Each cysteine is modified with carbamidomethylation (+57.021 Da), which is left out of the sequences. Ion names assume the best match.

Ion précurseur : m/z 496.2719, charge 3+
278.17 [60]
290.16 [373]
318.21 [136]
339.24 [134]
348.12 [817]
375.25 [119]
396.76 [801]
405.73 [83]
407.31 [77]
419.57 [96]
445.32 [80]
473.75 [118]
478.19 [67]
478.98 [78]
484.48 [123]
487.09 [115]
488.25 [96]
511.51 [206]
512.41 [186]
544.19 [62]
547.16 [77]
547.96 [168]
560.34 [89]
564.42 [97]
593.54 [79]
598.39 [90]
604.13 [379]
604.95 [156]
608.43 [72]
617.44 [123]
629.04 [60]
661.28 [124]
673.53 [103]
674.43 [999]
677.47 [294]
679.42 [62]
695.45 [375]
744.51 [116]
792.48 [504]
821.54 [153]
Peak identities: [(598.39, "y5"), (695.45, "y6"), (348.12, "y6(2+)"), (405.73, "y7(2+)"), (564.42, "b5"), (677.47, "b6"), (792.48, "b7"), (396.76, "b7(2+)"), (445.32, "b8(2+)"), (560.34, "y10-H2O(2+)"), (629.04, "y11-H2O(2+)"), (339.24, "b6(2+) or y6-H2O(2+)")]
Assignment: IVHVDIDPSEINK(+8)
Estimated confidence: 0.90
Mods: a heavy SILAC label on K13; Theoretical neutral mass: 1485.7919 Da; Mass error: +1.4 ppm; Species: Staphylococcus aureus; Observed mass: 1485.794 Da; Stretches of unproven order: I1-D5, S9-K13

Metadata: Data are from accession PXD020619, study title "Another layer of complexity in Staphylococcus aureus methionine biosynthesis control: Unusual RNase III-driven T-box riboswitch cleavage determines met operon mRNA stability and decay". Derived from Staphylococcus aureus subsp. aureus str. Newman. Proteins were subjected to digestion with trypsin. The method of fragmentation was CID. Fragment m/z values are accurate only to about 0.5.